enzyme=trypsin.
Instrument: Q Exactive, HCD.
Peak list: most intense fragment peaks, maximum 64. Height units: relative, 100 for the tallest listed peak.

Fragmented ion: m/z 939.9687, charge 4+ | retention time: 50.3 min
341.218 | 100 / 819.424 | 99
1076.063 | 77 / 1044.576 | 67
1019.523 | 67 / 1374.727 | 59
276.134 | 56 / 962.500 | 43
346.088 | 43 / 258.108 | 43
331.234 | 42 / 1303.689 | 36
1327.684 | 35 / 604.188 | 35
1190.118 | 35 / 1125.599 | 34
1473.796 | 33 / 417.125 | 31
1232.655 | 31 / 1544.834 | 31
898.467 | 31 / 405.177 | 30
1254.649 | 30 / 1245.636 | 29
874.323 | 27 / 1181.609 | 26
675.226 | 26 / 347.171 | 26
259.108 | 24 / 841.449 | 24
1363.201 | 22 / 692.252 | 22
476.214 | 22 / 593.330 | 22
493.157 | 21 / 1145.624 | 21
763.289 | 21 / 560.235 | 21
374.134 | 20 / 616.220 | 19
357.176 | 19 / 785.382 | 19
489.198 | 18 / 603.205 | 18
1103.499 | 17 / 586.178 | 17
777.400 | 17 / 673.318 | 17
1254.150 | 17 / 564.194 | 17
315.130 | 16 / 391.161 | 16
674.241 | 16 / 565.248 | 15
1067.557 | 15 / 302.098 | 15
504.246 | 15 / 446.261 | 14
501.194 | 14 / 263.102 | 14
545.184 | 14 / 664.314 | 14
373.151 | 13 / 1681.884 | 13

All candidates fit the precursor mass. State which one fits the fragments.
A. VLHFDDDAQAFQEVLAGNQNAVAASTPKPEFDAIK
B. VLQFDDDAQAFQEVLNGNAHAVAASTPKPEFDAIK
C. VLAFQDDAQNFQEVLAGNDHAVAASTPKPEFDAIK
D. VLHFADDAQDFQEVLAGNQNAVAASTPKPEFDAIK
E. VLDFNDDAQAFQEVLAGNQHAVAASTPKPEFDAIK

Choice B, VLQFDDDAQAFQEVLNGNAHAVAASTPKPEFDAIK.

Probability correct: 0.99
What each peak is: 331.23 [y_3], 446.26 [y_4], 593.33 [y_5], 819.42 [y_7], 1044.58 [y_9], 1145.62 [y_10], 1232.66 [y_11], 1303.69 [y_12], 1374.73 [y_13], 1473.80 [y_14], 1544.83 [y_15], 1681.88 [y_16], 841.45 [y_16^2], 962.50 [y_19^2], 1019.52 [y_20^2], 1076.06 [y_21^2], 1125.60 [y_22^2], 1190.12 [y_23^2], 1254.15 [y_24^2], 1327.68 [y_25^2], 1363.20 [y_26^2], 341.22 [b_3], 1103.50 [b_10], 1067.56 [y_21-NH3^2], 1181.61 [y_23-NH3^2], 1245.64 [y_24-NH3^2], 258.11 [internal QE], 263.10 [internal FD], 276.13 [internal QF], 302.10 [internal DDA], 315.13 [internal DAQ], 346.09 [internal DDD], 347.17 [internal QAF], 357.18 [internal QEV], 391.16 [internal QFD], 405.18 [internal FQE], 417.13 [internal DDDA], 476.21 [internal AFQE], 489.20 [internal PEFD], 493.16 [internal FDDD], 504.25 [internal LQFD], 560.24 [internal PEFDA], 673.32 [internal PEFDAI], 1254.65 [y_24^2 isotope]